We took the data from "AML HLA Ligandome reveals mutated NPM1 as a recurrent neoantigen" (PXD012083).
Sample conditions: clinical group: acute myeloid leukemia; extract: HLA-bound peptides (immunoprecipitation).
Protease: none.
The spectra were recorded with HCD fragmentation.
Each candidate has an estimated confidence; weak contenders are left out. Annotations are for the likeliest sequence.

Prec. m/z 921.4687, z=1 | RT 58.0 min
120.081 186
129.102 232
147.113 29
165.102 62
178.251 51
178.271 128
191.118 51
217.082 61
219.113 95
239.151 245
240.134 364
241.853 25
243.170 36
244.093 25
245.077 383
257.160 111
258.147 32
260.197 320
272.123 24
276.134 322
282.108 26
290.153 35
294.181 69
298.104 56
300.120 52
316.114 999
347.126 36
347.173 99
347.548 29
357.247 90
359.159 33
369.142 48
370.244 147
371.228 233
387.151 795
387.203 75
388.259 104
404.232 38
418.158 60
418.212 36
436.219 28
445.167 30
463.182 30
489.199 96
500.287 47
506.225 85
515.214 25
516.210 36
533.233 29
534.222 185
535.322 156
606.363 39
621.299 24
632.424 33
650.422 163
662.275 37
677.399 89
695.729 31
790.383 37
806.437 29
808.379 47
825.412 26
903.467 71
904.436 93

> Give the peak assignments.
260.20 → y2+
388.26 → y3+
535.32 → y4+
606.36 → y5+
677.40 → y6+
806.44 → y7+
245.08 → b2+
316.11 → b3+
387.15 → b4+
534.22 → b5+
662.28 → b6+
790.38 → b7+
370.24 → y3-H2O+
369.14 → b4-H2O+
516.21 → b5-H2O+
217.08 → a2+
359.16 → a4+
506.23 → a5+
903.47 → parent-H2O+
904.44 → parent-NH3+
191.12 → int. AF-CO
219.11 → int. AF
257.16 → int. QK
272.12 → int. EAA
276.13 → int. FQ
347.17 → int. AFQ
404.23 → int. FQK
418.21 → int. AAFQ
120.08 → immonium F

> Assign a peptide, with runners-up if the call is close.
DEAAFQKL
Est. probability: 99%

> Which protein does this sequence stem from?
Protein S100-A4 (S100A4, P26447), residues 51 to 58.

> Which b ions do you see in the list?
b2, b3, b4, b5, b6 and b7.

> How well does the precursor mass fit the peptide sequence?
Taking 921.4676 as the calculated m/z, the error equals +1.2 ppm.

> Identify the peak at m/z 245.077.
The peak at m/z 245.077 belongs to b2+, i.e. the first 2 residues (DE), charge 1+.